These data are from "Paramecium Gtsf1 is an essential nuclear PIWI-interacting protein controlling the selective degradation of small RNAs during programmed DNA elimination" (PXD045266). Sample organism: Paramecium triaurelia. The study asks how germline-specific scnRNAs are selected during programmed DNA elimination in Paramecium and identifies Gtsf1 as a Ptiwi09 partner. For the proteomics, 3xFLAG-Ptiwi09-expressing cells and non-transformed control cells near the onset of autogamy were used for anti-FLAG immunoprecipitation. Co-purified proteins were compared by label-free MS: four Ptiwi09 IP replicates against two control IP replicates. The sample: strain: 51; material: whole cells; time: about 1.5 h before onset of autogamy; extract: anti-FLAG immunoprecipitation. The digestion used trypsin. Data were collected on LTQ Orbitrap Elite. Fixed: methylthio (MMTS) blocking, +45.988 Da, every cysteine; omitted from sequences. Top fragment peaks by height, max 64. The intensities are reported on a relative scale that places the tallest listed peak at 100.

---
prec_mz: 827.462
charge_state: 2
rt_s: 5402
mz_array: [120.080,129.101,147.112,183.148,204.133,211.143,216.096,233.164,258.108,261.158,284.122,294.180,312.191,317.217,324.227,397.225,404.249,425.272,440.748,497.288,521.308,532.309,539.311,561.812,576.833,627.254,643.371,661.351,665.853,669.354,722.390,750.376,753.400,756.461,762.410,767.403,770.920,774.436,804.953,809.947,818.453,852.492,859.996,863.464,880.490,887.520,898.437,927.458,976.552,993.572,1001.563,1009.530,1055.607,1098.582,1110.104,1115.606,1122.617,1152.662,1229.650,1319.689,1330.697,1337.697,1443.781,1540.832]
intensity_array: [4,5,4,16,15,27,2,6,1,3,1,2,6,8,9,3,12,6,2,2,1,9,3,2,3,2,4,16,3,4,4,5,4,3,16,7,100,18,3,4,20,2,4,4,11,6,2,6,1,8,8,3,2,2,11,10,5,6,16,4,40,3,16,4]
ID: IPLTSNNIIDQQLGK
Conf.: 55%
Runners-up: IPLTNSNIIDQQLGK (40%)
The order of two neighbouring residues is in doubt.
Neutral mass: 1652.909 Da
Fragment assignments, taking the likeliest candidate:
y(14)²⁺ 770.920
y(12) 1330.697
b(2) 211.143
parent-H2O²⁺ 818.453
a(2) 183.148
y(11) 1229.650
y(13) 1443.781
y(14)-NH3²⁺ 762.410
y(2) 204.133
b(3) 324.227
y(3) 317.217
int. PLT 312.191
b(4) 425.272
y(1)-H2O 129.101
y(1) 147.112
y(14) 1540.832
b(12)-H2O 1319.689
y(13)²⁺ 722.390
y(12)²⁺ 665.853
b(12) 1337.697
int. PLT-H2O 294.180